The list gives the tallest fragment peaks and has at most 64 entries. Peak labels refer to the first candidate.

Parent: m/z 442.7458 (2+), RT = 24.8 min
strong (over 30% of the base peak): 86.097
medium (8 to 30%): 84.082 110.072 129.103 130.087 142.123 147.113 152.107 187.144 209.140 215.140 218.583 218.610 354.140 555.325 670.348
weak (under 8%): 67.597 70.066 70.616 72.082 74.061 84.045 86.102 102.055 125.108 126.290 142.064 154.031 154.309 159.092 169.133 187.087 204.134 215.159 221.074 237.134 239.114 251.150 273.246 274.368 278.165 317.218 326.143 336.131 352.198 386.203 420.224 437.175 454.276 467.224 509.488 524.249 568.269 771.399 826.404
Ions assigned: y1 at 147.11 | y2 at 204.13 | y3 at 317.22 | y4 at 454.28 | y5 at 555.33 | y5++ at 278.17 | y6 at 670.35 | y7 at 771.40 | y7++ at 386.20 | b2 at 215.14 | b5 at 568.27 | y1-H2O at 129.10 | y1-NH3 at 130.09 | a2 at 187.14 | int(TH) at 239.11 | int(HL) at 251.15 | int(N[+0.9840]TH-H2O) at 336.13 | int(THL) at 352.20 | int(N[+0.9840]TH) at 354.14 | int(N[+0.9840]THL) at 467.22 | imm. T at 74.06 | imm. K-NH3 at 84.08 | imm. L/I at 86.10 | imm. H at 110.07
Peptide: LTN[+0.9840]THLGK
Match probability: 0.99
Elemental formula: C38H65N11O13
Calculated monoisotopic mass: 883.4763 Da
Precursor mass error: +0.8 ppm
Intensity explained: 72%
Backbone bonds with an ion: 7 of 7
Precursor neutral mass: 883.477 Da
Order not shown by the fragments: none

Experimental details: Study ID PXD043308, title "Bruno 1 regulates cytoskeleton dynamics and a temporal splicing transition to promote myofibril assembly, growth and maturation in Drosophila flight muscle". Source organism: Drosophila melanogaster. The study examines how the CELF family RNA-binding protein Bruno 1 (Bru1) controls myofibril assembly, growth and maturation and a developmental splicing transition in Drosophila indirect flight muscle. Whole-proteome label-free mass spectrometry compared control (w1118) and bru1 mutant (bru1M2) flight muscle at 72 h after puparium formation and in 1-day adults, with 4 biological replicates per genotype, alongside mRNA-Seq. Sample conditions: material: flight muscle. The digesting enzyme was trypsin. MS instrument: Q Exactive HF | fragmentation: HCD.